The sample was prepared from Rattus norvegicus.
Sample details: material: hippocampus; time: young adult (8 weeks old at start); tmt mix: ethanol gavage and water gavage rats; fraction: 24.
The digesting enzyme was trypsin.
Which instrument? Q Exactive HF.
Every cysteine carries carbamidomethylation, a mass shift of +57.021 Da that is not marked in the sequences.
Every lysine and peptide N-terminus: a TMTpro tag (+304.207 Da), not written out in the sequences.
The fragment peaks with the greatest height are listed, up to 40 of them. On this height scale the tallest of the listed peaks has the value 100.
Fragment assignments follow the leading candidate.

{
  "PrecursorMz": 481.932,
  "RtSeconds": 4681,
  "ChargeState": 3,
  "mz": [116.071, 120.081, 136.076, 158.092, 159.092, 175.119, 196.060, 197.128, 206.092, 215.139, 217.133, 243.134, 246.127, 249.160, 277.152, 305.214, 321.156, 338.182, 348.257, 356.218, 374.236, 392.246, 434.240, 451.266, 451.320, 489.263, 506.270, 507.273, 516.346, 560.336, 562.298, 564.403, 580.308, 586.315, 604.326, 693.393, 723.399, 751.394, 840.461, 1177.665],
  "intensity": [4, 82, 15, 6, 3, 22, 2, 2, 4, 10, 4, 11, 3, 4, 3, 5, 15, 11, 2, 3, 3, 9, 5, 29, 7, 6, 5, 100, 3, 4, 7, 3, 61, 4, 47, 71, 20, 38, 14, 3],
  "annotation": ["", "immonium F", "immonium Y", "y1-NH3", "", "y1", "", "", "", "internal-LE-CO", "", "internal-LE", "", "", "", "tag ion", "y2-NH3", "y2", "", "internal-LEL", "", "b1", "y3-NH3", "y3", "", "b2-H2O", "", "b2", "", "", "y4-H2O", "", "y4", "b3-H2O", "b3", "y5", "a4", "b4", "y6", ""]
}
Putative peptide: SDPFLELYR
Estimated confidence: near certain, 99%
Competing matches: none close
Chemical formula: C61[13C]7H103N13[15N]2O19
Monoisotopic mass: 1442.7730 Da
Matched intensity: 91%
Bonds covered: 8 of 8
Protein: Copine-7 (Cpne7, H1UBN0)
Residues: 173-181
Organism: Rattus norvegicus
Order not shown by the fragments: none